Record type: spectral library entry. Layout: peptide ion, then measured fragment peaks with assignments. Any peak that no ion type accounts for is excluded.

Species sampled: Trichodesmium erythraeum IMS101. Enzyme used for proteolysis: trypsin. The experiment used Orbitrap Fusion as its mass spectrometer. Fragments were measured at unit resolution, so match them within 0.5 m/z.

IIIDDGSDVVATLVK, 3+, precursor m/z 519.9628
147.14 19 y1
199.19 77 a2
227.14 54 b2
246.21 24 y2
340.18 18 b3
359.05 43 y3
414.95 100 b8++
460.24 27 y4
531.30 88 y5
532.33 24 y5 isotope
570.28 17 b5
630.35 91 y6
631.39 43 y6 isotope
829.41 23 b8
Confidence in the match: 99%

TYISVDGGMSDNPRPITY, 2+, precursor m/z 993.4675
237.09 100 a2
265.12 86 b2
447.20 38 b4-H2O
493.26 17 y4
651.29 12 a6
746.37 60 y6
747.56 12 y6 isotope
860.53 27 y7
861.42 40 y16++
1062.49 32 y9
1063.51 17 y9 isotope
1193.63 19 y10
1307.54 39 y12
1422.60 44 y13
1423.51 32 y13 isotope
1608.64 25 y15
1609.77 24 y15 isotope
Confidence in the match: 99%